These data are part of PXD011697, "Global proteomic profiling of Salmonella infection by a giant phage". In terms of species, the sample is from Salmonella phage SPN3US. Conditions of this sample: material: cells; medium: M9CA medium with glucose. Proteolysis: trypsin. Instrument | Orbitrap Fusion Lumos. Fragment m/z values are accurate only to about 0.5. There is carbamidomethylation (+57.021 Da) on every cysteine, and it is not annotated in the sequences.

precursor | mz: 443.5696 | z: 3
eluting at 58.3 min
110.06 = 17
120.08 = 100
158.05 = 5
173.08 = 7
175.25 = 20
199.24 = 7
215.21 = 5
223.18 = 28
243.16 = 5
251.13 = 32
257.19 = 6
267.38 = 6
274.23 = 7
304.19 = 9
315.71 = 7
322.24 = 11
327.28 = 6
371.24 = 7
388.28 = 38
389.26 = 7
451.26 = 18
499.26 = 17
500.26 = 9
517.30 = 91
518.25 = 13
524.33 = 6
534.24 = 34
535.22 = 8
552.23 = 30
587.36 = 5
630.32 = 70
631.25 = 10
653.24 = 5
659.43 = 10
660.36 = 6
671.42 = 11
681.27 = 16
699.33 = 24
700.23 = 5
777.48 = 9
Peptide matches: {"HIAETFLENVR": "99%"}
Modified residues: none | Mass error: -1.1 ppm | Observed mass: 1327.687 Da | Order not shown by the fragments: H1-I2
Peaks accounted for: {"immonium H": 110.06, "immonium F": 120.08, "y1-17": 158.05, "y1": 175.25, "a2": 223.18, "b2": 251.13, "y2-17": 257.19, "y2": 274.23, "b3-18": 304.19, "y5^2": 315.71, "b3": 322.24, "y3-17": 371.24, "y3": 388.28, "b4": 451.26, "y4-18": 499.26, "y4": 517.30, "y4 isotope": 518.25, "b5": 552.23, "y10-18^2": 587.36, "y5": 630.32, "y5 isotope": 631.25, "b6-18": 681.27, "b6": 699.33, "b6 isotope": 700.23, "y6": 777.48}